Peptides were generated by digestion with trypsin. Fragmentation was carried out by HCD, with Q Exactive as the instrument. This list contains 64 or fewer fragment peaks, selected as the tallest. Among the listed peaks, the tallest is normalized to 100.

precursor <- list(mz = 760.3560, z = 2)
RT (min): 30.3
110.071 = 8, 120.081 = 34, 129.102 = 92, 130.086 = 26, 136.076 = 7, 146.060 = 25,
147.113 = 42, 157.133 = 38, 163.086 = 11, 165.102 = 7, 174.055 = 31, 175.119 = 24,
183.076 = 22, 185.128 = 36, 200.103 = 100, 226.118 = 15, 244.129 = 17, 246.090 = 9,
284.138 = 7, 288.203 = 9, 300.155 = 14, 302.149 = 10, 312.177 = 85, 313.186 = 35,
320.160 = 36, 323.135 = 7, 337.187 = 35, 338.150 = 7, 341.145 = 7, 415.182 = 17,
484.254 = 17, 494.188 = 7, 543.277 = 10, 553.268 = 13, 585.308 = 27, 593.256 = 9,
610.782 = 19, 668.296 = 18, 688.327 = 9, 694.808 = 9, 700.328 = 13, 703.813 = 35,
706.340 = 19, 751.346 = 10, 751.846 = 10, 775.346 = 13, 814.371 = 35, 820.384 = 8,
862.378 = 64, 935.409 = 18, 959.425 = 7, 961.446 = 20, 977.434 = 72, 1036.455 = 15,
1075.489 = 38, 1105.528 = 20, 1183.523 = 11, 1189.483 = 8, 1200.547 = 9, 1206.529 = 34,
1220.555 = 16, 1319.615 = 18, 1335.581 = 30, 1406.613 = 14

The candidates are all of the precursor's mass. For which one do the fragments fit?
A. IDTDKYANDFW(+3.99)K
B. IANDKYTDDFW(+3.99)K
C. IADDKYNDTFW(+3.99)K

C, i.e. IADDKYNDTFW(+3.99)K. Matched fragment ions of the b and y series: 7 for A, 10 for B and 24 for C.

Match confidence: fairly confident, 90%
Fragment ions:
  147.113 y1
  337.187 y2
  484.254 y3
  585.308 y4
  700.328 y5
  814.371 y6
  977.434 y7
  1105.528 y8
  553.268 y8^2
  1220.555 y9
  610.782 y9^2
  1335.581 y10
  668.296 y10^2
  1406.613 y11
  703.813 y11^2
  185.128 b2
  300.155 b3
  415.182 b4
  543.277 b5
  706.340 b6
  820.384 b7
  935.409 b8
  1036.455 b9
  1183.523 b10
  129.102 y1-H2O
  130.086 y1-NH3
  320.160 y2-NH3
  959.425 y7-H2O
  694.808 y11-H2O^2
  688.327 b6-H2O
  157.133 a2
  751.346 prec-H2O^2
  751.846 prec-NH3^2
  244.129 internal DK
  338.150 internal FW(+3.99)
  494.188 internal YNDT
  120.081 immonium F
  136.076 immonium Y